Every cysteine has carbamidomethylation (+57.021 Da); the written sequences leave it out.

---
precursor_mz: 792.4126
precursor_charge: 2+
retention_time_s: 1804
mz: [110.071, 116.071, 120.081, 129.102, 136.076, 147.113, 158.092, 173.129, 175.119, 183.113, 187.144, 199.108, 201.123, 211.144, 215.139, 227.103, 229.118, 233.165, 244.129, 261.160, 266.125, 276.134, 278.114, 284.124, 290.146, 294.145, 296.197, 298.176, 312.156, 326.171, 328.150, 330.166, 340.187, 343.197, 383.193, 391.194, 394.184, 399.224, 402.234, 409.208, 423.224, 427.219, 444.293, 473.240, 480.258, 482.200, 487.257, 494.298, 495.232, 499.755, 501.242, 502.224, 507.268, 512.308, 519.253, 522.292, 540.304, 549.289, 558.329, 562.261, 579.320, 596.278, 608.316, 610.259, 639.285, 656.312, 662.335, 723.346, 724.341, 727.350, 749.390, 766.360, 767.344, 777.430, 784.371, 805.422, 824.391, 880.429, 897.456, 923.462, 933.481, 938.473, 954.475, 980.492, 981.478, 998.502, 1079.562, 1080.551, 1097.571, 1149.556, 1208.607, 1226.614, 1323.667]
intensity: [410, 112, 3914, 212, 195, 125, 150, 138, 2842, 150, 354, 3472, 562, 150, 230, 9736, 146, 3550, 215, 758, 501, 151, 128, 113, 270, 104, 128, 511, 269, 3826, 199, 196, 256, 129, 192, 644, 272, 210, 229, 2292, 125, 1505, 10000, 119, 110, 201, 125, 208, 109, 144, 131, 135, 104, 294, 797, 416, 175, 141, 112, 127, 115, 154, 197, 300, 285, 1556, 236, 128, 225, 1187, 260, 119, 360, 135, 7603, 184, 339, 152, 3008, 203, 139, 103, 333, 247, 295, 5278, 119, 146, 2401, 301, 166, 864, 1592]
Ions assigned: 110.071 imm(H) | 120.081 imm(F) | 158.092 y1-17 | 173.129 int VT-28 | 175.119 y1 | 183.113 int VT-18 | 187.144 int TI-28 | 199.108 int PE-28 | 201.123 int VT | 211.144 int LP | 215.139 int TI | 227.103 int PE | 229.118 int EV | 233.165 a2 | 261.160 b2 | 266.125 int HQ | 290.146 y2 | 312.156 int EVT-18 | 326.171 int PEV | 330.166 int EVT | 340.187 int LPE | 343.197 int TIGA | 391.194 y3 | 394.184 int GAHQ | 427.219 int PEVT | 482.200 int HQTD | 487.257 b4 | 499.755 y9(2+) | 501.242 y4-18 | 502.224 y4-17 | 519.253 y4 | 540.304 int PEVTI | 549.289 y10(2+) | 639.285 y5-17 | 656.312 y5 | 662.335 y12(2+) | 727.350 y6 | 766.360 y7-18 | 767.344 y7-17 | 784.371 y7 | 880.429 y8-17 | 897.456 y8 | 980.492 y9-18 | 981.478 y9-17 | 998.502 y9 | 1079.562 y10-18 | 1080.551 y10-17 | 1097.571 y10 | 1208.607 y11-18 | 1226.614 y11 | 1323.667 y12
Possible sequences:
1. FLPEVTIGAHQTDR 0.99
Mods: none | Molecular formula: C70H110N20O22 | Calculated monoisotopic mass: 1582.8104 Da | Error: +0.2 ppm | Protein's organism: Homo sapiens | Residues whose order the peaks leave open: F1-L2

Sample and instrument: The specimen is from Homo sapiens. Recorded for this sample: clinical group: histologically normal; time: adult; material: monocytes; extract: basic reversed-phase peptide fractionation; method: basic reversed-phase fractionation, LTQ Orbitrap Velos; fraction: 16. The method of fragmentation was HCD.